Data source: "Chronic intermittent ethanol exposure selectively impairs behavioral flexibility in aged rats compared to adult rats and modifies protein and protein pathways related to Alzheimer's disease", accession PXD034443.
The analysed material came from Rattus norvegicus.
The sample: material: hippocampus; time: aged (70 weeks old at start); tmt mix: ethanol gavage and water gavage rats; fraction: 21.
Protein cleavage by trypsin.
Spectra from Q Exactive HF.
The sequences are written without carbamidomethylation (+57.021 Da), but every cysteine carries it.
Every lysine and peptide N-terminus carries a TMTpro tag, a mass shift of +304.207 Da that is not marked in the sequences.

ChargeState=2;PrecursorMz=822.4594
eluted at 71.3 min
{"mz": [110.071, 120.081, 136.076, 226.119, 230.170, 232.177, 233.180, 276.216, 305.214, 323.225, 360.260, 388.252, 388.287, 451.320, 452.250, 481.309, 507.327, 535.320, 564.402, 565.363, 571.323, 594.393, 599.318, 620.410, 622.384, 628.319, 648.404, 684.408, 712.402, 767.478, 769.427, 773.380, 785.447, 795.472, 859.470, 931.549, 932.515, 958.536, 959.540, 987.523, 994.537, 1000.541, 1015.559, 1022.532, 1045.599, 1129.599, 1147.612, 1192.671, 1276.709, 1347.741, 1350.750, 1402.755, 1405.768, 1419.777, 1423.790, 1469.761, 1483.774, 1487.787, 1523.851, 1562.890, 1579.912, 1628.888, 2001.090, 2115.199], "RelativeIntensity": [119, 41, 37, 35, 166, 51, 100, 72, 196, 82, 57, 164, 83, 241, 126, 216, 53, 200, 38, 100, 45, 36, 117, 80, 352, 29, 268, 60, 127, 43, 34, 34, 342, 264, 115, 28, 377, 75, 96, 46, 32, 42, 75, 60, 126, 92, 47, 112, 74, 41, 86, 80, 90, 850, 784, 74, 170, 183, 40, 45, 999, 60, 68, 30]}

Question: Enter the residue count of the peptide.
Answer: Peptide length = 8 residues.

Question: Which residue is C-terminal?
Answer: K = lysine.

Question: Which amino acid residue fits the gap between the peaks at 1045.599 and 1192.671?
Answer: The gap comes to 147.072. The residue that fits is phenylalanine (F), residue mass 147.068.

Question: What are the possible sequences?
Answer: M[Oxidation]FIFYGNK
Match probability: 0.99
Lower-ranked matches: -

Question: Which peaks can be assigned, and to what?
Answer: 120.081 (immonium F), 136.076 (immonium Y), 305.214 (intact tag), 451.320 (y1), 452.250 (b1), 535.320 (b2-CH4SO), 565.363 (y2), 571.323 (a2), 599.318 (b2), 622.384 (y3), 648.404 (b3-CH4SO), 684.408 (a3), 712.402 (b3), 785.447 (y4), 795.472 (b4-CH4SO), 859.470 (b4), 932.515 (y5), 958.536 (b5-CH4SO), 994.537 (a5), 1015.559 (b6-CH4SO), 1022.532 (b5), 1045.599 (y6), 1129.599 (b7-CH4SO), 1192.671 (y7)